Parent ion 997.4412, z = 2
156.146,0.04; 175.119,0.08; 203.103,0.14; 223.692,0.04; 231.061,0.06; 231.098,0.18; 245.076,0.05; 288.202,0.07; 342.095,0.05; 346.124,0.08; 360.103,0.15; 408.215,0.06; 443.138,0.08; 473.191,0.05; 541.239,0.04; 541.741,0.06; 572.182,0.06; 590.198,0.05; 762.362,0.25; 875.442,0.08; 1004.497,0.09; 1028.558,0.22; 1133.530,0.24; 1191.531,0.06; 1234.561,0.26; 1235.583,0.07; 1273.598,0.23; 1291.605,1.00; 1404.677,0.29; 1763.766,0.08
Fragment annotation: 175.12 = y1; 288.20 = y2; 762.36 = y6; 875.44 = y7; 1004.50 = y8; 1133.53 = y9; 1234.56 = y10; 1291.61 = y11; 1404.68 = y12; 1763.77 = y15; 231.10 = b2; 346.12 = b3; 590.20 = b5; 1273.60 = y11-H2O; 443.14 = b4-H2O; 572.18 = b5-H2O; 203.10 = a2; 231.06 = int. DD; 245.08 = int. ED; 342.10 = int. EDD-H2O; 360.10 = int. EDD
Peptide call: TEDDELGTEELSEEELR
Probability correct: 99%
Modifications: none; Formula: C80H128N20O39; Precursor error: +1.6 ppm; Explained intensity: 85%; Backbone bonds with an ion: 11 of 16; Protein: DNA replication licensing factor mcm7-B (mcm7-b, Q7ZXB1); Protein positions: 308-324; Taxon: Xenopus laevis; Residues whose order the peaks leave open: T1-E2, D4-E5, S12-E15

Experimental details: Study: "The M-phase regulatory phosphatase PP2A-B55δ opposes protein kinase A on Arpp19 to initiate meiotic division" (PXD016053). Sample species: Xenopus laevis. The protein sample was treated with trypsin for digestion. These spectra were measured on Q Exactive Plus.